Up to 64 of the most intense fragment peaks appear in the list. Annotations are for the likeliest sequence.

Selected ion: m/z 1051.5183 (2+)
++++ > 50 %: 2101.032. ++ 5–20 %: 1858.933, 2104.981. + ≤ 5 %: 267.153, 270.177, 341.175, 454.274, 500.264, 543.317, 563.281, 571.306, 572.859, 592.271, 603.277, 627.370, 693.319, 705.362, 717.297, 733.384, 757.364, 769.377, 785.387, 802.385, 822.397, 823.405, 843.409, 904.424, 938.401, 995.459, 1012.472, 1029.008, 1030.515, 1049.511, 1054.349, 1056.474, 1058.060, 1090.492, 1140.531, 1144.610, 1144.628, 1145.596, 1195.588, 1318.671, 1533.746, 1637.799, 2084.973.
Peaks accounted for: {"y6": 592.271, "y7": 705.362, "b5": 500.264, "b6": 571.306, "b11": 1056.474, "y15-H2O++": 757.364, "b8-H2O": 769.377}
Ranked matches:
#1 IETGVAN(deam)TGDPVEIIGMGAEK: 35%
#2 IETGVANTGDPVEIIGMGAEK picked at isotope +1: 10%
Observed mass: 2101.022 Da

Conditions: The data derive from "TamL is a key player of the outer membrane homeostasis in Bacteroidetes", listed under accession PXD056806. The specimen is from Flavobacterium johnsoniae. Recorded for this sample: medium: CYE medium. Digested with trypsin. These spectra were measured on timsTOF Pro.